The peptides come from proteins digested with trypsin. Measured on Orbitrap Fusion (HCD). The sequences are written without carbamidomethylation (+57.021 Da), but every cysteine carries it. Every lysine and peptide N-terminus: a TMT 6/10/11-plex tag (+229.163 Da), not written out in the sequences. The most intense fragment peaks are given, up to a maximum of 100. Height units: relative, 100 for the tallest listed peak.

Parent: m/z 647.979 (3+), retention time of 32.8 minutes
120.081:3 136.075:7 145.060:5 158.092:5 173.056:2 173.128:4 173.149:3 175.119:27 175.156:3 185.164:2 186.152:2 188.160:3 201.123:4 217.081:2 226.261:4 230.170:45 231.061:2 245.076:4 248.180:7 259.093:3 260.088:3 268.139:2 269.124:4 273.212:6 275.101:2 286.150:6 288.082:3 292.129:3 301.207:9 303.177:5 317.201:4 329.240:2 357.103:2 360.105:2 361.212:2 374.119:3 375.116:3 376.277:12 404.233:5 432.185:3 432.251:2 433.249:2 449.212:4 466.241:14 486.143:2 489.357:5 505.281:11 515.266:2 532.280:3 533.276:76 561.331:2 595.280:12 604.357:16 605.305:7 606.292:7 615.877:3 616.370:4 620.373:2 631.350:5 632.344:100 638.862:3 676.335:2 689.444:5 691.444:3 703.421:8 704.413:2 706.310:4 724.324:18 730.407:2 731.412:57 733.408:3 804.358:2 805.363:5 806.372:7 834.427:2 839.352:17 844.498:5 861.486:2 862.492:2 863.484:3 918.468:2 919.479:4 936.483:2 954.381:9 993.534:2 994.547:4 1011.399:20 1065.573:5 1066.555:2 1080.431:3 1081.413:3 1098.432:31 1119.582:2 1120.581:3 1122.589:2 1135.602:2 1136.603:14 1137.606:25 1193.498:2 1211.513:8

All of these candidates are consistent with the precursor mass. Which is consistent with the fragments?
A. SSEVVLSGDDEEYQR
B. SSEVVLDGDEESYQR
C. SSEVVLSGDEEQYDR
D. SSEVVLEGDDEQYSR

A fits best. The counts of b and y ions that match are 16 for A, 11 for B, 12 for C and 9 for D.

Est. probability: 0.99
Assigned peaks: imm(Y) at 136.08; int. SG at 145.06; y1-17 at 158.09; int. GD at 173.06; int. LS-28 at 173.13; y1 at 175.12; int. LS at 201.12; int. SE at 217.08; intact tag at 230.17; int. DD at 231.06; int. DE at 245.08; int. EE at 259.09; int. SGD at 260.09; y2-17 at 286.15; int. GDD at 288.08; int. YQ at 292.13; y2 at 303.18; b1 at 317.20; int. DDE at 360.11; int. DEE at 374.12; int. SGDD at 375.12; b2 at 404.23; y3-17 at 449.21; y3 at 466.24; a3 at 505.28; b3-18 at 515.27; b3 at 533.28; y4 at 595.28; b4 at 632.34; a5 at 703.42; y5-18 at 706.31; y5 at 724.32; b5 at 731.41; y14-18(2+) at 804.36; y6 at 839.35; b6 at 844.50; y7 at 954.38; y8 at 1011.40; y9-18 at 1080.43; y9-17 at 1081.41; y9 at 1098.43; y10-18 at 1193.50; y10 at 1211.51